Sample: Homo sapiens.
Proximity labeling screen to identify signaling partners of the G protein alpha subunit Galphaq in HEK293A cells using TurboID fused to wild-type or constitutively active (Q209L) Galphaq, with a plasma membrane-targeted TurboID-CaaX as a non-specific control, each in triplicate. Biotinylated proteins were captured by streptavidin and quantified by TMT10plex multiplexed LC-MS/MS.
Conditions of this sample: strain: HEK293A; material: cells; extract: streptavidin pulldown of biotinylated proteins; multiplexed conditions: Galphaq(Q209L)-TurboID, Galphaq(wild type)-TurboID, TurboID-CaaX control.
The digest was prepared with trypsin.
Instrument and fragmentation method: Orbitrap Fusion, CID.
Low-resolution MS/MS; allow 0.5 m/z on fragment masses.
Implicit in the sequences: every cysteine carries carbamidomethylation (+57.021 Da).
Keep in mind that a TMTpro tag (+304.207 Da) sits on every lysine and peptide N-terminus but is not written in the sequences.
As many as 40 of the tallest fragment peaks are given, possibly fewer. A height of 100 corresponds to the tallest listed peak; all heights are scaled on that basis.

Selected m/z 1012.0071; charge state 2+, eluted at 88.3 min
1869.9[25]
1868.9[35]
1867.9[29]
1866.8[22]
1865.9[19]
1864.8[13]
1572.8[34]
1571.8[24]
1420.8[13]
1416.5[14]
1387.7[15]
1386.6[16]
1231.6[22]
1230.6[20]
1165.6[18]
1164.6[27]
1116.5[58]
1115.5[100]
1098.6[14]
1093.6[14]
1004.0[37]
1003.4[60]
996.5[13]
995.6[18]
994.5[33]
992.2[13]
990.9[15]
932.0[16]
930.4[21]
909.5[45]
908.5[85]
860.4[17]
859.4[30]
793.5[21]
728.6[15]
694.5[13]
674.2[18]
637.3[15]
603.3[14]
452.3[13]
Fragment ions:
603.3	y6
674.2	y7
859.4	y9
930.4	y10
1115.5	y12
1230.6	y13
1386.6	y15
1571.8	y17
452.3	b1
637.3	b3
694.5	b4
793.5	b5
908.5	b6
1093.6	b8
1164.6	b9
1420.8	b12
1098.6	y12-NH3
994.5	a7
1003.4	p-H2O++
860.4	y9 iso1
909.5	b6 iso1
1116.5	y12 iso1
1165.6	b9 iso1
1387.7	y15 iso1
Suggested sequence: FGQGVDNAAGQAGNEAGR
Probability correct: 99%
Modifications: only the fixed ones
Chemical formula: C77[13C]7H132N26[15N]2O30
Precursor error: +7.7 ppm
Source protein: Suprabasin (SBSN, Q6UWP8)
Location: 152-169
Order not fixed by the main ion series: G2-Q3, N7-A8, G10-Q11, G13-R18